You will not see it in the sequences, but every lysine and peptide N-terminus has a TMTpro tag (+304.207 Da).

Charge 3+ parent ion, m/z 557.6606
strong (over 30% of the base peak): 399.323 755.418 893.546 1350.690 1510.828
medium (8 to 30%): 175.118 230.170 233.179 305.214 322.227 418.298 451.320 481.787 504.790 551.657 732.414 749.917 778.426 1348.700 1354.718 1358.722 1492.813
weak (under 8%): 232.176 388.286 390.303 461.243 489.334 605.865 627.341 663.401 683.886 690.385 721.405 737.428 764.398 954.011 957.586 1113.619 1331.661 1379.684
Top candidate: LASSDKGQTR (0.99)
Chemical formula: C58[13C]14H125N17[15N]4O23; Theoretical neutral mass: 1669.9608 Da; Cleavages seen: 6 of 9; Taxon: Mus musculus; Neutral mass: 1669.960 Da
Peak annotations:
175.118  y1
305.214  tag ion
390.303  a1
418.298  b1
461.243  y4
489.334  b2
504.790  y6(2+)
551.657  p-H2O(3+)
605.865  b6(2+)
627.341  y9(2+)
663.401  b4
778.426  b5
893.546  y5

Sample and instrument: The specimen is from Mus musculus. Recorded for this sample: strain: C57BL/6J; genotype: wild type; mixed in run: ages 6, 15, 24 and 30 months. Digestion was done with trypsin. These spectra were measured on Orbitrap Fusion Lumos.